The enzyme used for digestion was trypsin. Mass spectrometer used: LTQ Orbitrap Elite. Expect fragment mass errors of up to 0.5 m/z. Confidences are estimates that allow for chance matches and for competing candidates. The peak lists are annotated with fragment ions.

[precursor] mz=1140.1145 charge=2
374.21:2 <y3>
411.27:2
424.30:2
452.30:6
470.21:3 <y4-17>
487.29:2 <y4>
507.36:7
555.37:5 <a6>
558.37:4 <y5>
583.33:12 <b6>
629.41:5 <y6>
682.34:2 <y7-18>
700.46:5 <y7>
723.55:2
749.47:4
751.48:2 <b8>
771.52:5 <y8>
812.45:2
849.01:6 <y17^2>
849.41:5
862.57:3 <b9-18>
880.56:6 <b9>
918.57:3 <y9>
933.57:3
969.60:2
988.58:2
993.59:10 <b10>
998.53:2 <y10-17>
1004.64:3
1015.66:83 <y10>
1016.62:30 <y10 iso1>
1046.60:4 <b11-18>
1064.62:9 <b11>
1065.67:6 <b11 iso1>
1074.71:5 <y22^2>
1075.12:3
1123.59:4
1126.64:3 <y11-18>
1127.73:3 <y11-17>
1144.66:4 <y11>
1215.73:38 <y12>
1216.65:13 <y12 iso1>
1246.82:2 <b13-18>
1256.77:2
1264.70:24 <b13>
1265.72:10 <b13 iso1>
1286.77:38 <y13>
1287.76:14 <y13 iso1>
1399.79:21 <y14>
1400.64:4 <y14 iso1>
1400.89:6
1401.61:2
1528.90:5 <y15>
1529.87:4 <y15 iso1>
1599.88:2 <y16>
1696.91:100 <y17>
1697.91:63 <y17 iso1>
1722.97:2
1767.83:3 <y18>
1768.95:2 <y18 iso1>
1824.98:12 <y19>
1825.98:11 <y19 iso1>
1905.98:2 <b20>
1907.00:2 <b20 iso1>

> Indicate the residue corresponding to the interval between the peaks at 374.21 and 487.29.
Taking the difference yields 113.08, in agreement with leucine or isoleucine (L/I), residue mass 113.08.

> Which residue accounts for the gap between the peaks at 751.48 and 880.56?
Gap: 129.08 | Match: glutamate (E) | Residue mass: 129.04

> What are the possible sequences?
1. MPLLGAPAELAAEPFAAAALAQR	0.99

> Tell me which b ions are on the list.
b6, b8, b9, b10, b11, b13 and b20.